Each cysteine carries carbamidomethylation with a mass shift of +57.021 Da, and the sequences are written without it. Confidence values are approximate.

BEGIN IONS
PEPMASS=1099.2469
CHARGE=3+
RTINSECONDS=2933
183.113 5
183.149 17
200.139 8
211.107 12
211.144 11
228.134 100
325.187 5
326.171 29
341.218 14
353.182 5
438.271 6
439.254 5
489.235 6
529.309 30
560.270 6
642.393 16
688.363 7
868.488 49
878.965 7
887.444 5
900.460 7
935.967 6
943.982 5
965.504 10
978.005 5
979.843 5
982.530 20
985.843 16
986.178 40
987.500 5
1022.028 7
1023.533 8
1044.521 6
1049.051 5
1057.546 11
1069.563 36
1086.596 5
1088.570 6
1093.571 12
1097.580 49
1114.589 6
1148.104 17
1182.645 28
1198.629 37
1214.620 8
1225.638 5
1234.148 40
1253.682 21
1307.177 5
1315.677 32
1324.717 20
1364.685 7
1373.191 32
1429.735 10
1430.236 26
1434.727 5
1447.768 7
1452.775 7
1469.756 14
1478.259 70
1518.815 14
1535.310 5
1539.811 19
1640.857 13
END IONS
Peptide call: unassigned

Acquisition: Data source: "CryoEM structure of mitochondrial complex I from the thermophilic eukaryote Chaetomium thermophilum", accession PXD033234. The sample derives from Thermochaetoides thermophila. Protease for the digest: trypsin. Fragmentation was carried out by HCD, with Orbitrap Fusion Lumos as the instrument.